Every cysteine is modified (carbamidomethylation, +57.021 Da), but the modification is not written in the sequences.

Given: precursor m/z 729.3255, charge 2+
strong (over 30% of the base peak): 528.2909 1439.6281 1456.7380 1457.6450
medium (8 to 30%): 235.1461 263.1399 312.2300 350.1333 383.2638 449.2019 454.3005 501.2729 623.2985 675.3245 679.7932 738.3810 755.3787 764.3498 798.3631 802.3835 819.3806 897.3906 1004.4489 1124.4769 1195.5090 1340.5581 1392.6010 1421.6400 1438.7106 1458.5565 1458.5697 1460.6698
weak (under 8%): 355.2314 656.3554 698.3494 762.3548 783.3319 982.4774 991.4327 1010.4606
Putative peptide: VYADW[Trp->Kynurenin]GSM[Oxidation]PANAR
ID confidence: 90%
Modifications: oxidation to kynurenine on W5 and oxidation on M8 | Molecular formula: C62H92N18O21S | Error: -2.8 ppm | Bonds covered: 8 of 12 | Organism: Akkermansia muciniphila | Observed mass: 1456.636 Da | Residues the ladder does not order: P9-R13
Interpreted peaks: 528.2909 y5, 675.3245 y6, 762.3548 y7, 819.3806 y8, 1124.4769 y10, 1195.5090 y11, 679.7932 y12(2+), 263.1399 b2, 449.2019 b4, 783.3319 b7, 755.3787 y8-CH4SO, 991.4327 y9-H2O, 1340.5581 y12-H2O, 235.1461 a2, 1457.6450 p, 350.1333 internal YAD

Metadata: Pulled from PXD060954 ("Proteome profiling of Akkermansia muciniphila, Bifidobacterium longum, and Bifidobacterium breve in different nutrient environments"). Sample: Akkermansia muciniphila ATCC BAA-835. Experimental condition: strain: ATCC BAA-835; treatment: monoculture; medium: BHI base medium; material: cell pellet; time: 24 h. Enzyme used for proteolysis: trypsin. The peptides were measured on timsTOF Pro.